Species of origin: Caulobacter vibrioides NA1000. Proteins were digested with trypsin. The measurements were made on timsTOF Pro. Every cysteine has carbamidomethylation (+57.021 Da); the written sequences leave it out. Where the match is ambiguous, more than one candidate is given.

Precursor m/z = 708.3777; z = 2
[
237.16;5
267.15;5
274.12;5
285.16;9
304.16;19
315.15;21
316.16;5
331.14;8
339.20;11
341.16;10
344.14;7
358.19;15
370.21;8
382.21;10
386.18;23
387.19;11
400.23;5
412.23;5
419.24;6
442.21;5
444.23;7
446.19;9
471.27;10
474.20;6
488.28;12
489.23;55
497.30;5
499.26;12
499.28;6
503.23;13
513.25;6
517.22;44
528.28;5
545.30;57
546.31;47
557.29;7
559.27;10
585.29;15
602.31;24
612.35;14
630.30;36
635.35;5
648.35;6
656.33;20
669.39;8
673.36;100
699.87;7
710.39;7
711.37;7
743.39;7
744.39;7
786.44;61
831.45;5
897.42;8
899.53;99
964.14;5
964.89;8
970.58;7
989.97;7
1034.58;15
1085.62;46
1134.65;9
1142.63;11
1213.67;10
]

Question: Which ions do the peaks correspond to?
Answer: 304.16 -> y2, 488.28 -> y4, 545.30 -> y5, 673.36 -> y6, 786.44 -> y7, 899.53 -> y8, 1085.62 -> y9, 1142.63 -> y10, 1213.67 -> y11, 274.12 -> b3, 331.14 -> b4, 517.22 -> b5, 630.30 -> b6, 743.39 -> b7, 528.28 -> y5-NH3, 656.33 -> y6-NH3, 489.23 -> a5, 602.31 -> a6, 699.87 -> parent-NH3^2, 315.15 -> int AGW, 386.18 -> int AAGW

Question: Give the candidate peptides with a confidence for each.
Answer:
#1 MAAGWILQGALER	almost certain, 99%

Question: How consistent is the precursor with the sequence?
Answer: With a calculated m/z of 708.3768, the error comes to +1.2 ppm.